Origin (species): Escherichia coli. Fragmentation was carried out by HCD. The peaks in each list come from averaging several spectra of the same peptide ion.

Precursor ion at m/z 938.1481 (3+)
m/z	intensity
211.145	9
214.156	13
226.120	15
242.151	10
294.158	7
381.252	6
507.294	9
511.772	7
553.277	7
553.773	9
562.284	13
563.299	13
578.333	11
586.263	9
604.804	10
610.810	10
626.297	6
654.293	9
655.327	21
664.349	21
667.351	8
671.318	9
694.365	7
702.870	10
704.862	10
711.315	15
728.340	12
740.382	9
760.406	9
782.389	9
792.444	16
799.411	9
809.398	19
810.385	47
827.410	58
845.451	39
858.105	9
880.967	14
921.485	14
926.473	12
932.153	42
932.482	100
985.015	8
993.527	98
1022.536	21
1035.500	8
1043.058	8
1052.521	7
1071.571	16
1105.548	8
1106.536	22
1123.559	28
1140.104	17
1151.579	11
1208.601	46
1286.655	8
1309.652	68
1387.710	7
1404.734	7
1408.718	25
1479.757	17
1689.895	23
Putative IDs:
1) QIYEHGVPQAPLAVTGETEKTGTMVR (99%)
Molecular formula: C122H198N34O40S
Explained intensity: 95%
Bonds covered: 18 of 25
Protein match: DNA gyrase subunit B (gyrB, P0AES6)
Residues: 143-168
Species: Escherichia coli
Fragment ions: 211.145 int. PL; 214.156 a2; 226.120 int. PQ; 242.151 b2; 294.158 int. HGV; 381.252 int. PLAV; 507.294 int. PQAPL; 511.772 y9(2+); 553.277 b10-H2O(2+); 553.773 b10-NH3(2+); 562.284 b10(2+); 563.299 y5; 578.333 int. PQAPLA; 604.804 y11(2+); 610.810 b11(2+); 654.293 b5-NH3; 655.327 y12(2+); 664.349 y6; 667.351 b12(2+); 671.318 b5; 694.365 b13-NH3(2+); 702.870 b13(2+); 704.862 y13(2+); 711.315 b6-NH3; 728.340 b6; 740.382 y14(2+); 792.444 y7; 799.411 a7; 809.398 b7-H2O; 810.385 b7-NH3; 827.410 b7; 845.451 y16(2+); 880.967 y17(2+); 921.485 y8; 932.153 precursor-H2O(3+); 932.482 precursor-NH3(3+); 985.015 y19-NH3(2+); 993.527 y19(2+); 1022.536 y9; 1035.500 b9-NH3; 1043.058 y20(2+); 1052.521 b9; 1071.571 y21(2+); 1105.548 b10-H2O; 1106.536 b10-NH3; 1123.559 b10; 1140.104 y22(2+); 1151.579 y10; 1208.601 y11; 1309.652 y12; 1387.710 b13-NH3; 1404.734 b13; 1408.718 y13; 1479.757 y14; 1689.895 y16